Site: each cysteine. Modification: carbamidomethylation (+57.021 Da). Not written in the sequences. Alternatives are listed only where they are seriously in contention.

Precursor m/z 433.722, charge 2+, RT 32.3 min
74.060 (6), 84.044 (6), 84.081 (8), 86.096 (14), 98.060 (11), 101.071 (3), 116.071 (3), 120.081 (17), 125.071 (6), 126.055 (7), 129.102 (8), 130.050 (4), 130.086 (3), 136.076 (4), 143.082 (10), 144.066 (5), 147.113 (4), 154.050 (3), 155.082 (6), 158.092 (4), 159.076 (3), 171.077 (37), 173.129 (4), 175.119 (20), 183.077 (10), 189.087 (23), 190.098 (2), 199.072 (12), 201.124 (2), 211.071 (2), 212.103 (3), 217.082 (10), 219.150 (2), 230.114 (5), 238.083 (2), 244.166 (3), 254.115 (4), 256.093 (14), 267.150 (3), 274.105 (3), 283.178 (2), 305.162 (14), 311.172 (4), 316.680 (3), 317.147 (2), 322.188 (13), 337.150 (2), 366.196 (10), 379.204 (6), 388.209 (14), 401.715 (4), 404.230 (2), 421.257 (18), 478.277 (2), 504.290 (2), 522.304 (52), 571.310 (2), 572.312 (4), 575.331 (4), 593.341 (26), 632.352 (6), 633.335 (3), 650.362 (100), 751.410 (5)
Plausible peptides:
#1 N(+0.98)TGATVFR [very strong, 99%]
Theoretical neutral mass: 865.4294 Da
Matched intensity: 63%
From protein: Beta-glucosidase-like sfr2 (KIW84_040807, A0A9D4X830)
Organism: Pisum sativum
Order not fixed by the main ion series: none
Annotation: y(1) (175.119), y(2) (322.188), y(3) (421.257), y(4) (522.304), y(5) (593.341), y(6) (650.362), y(7) (751.410), b(2) (217.082), b(3) (274.105), y(1)-NH3 (158.092), y(2)-NH3 (305.162), y(3)-NH3 (404.230), y(4)-H2O (504.290), y(5)-H2O (575.331), y(6)-H2O (632.352), y(6)-NH3 (633.335), y(6)-H2O++ (316.680), b(2)-H2O (199.072), b(3)-H2O (256.093), a(2) (189.087), TG internal (159.076), TV-CO internal (173.129), TV internal (201.124), TGA-H2O internal (212.103), TGA internal (230.114), immonium T (74.060), immonium F (120.081)

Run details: The sample was taken from Lathyrus oleraceus. Conditions of this sample: material: chloroplast membrane fraction; extract: sucrose gradient membrane fraction, in-gel tryptic digest. Proteins were digested with trypsin. Source instrument: Orbitrap Eclipse.